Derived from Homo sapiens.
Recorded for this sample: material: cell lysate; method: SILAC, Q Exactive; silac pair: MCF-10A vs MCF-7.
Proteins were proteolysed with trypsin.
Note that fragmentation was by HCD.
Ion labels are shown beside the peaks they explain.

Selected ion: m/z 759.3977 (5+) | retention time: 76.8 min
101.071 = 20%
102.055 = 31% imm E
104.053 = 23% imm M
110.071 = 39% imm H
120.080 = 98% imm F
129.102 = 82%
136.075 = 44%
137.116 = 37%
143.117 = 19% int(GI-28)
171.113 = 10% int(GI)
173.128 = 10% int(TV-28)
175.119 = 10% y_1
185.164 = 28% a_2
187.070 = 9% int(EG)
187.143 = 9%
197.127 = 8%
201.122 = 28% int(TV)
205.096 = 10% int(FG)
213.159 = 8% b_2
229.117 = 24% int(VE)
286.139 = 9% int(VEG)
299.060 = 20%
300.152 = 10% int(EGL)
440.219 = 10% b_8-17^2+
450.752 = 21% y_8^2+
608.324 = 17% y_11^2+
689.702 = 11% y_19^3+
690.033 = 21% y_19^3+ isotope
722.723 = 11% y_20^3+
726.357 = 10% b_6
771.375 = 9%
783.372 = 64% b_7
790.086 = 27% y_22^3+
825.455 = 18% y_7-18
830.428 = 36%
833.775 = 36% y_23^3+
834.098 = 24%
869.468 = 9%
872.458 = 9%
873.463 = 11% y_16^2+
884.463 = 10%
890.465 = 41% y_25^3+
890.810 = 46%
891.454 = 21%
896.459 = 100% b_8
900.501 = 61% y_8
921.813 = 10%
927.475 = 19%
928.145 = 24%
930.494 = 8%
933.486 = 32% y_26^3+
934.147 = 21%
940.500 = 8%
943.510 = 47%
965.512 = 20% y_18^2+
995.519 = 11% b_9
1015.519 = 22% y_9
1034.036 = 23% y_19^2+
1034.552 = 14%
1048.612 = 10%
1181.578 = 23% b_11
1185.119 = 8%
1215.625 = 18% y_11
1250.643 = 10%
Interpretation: VIHDNFGIVEGLMTTVHAITATQ[Deamidated]KTVDGPSGKLWR
Assignment confidence: very high
PTMs: deamidation on Q23
Chemical formula: C169H270N46O51S
Calculated monoisotopic mass: 3791.9669 Da
Mass error: -3.9 ppm
Cleavages seen: 17 of 34
Protein: Glyceraldehyde-3-phosphate dehydrogenase (GAPDH, P04406)
Residues: 163-197
Neutral mass: 3791.952 Da
Residues whose order the peaks leave open: V1-I2, H3-F6, A18-I19, T20-K24, T25-V26, G28-W34